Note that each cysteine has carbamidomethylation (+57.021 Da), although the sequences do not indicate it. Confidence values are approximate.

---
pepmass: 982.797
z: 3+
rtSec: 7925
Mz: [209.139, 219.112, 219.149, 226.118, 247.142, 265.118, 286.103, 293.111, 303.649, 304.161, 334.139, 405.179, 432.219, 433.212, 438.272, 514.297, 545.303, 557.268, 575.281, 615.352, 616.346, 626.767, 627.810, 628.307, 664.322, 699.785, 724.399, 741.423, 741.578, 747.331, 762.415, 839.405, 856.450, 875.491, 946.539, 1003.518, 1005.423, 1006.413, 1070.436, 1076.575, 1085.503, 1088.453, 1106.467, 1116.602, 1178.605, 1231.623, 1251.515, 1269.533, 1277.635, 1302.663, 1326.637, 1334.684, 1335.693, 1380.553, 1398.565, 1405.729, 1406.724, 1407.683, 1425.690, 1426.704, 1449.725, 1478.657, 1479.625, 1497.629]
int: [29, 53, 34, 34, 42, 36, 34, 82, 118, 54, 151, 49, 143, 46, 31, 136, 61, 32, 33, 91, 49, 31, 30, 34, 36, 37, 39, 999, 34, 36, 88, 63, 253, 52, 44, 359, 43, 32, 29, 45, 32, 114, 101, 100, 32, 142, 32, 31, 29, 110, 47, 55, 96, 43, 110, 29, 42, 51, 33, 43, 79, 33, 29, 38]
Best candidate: TVGM[+15.9949]VAGDEETYEVFADLFDPVIQER
Confidence in the match: 0.99
Mods: oxidation on M4 | Elemental formula: C130H196N30O46S | Calculated mass: 2945.3641 Da | Intensity explained: 68% | Bonds covered: 17 of 25 | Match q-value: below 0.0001 | Taxon: Homo sapiens | Measured neutral mass: 2945.369 Da
Ions assigned:
- internal FA, 219.112
- internal VF-CO, 219.149
- internal VF, 247.142
- internal TY, 265.118
- internal YE, 293.111
- y2, 304.161
- internal FAD, 334.139
- b4, 405.179
- y3, 432.219
- internal PVIQ, 438.272
- y4, 545.303
- b6-H2O, 557.268
- b6, 575.281
- y6-NH3, 724.399
- y6, 741.423
- b8, 747.331
- y7, 856.450
- y8, 1003.518
- b10, 1005.423
- b11-H2O, 1088.453
- b11, 1106.467
- y9, 1116.602
- y10, 1231.623
- b12-H2O, 1251.515
- b12, 1269.533
- y11, 1302.663
- b13-H2O, 1380.553
- b13, 1398.565
- y12, 1449.725
- b14-H2O, 1479.625
- b14, 1497.629
Likely co-fragmented peptide: HVSAPEFATSGVAAVLAGTTEAIFTPLER/3 at m/z 981.51, with y4 514.297, y6 762.415, b8 839.405, y7 875.491, y8 946.539, y12 1334.684, y13 1405.729

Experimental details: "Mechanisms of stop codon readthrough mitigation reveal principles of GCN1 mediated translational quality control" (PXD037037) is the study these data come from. The study's record names Caenorhabditis elegans and Homo sapiens. Protease: trypsin. Fragmentation was carried out by HCD, with Q Exactive HF as the instrument.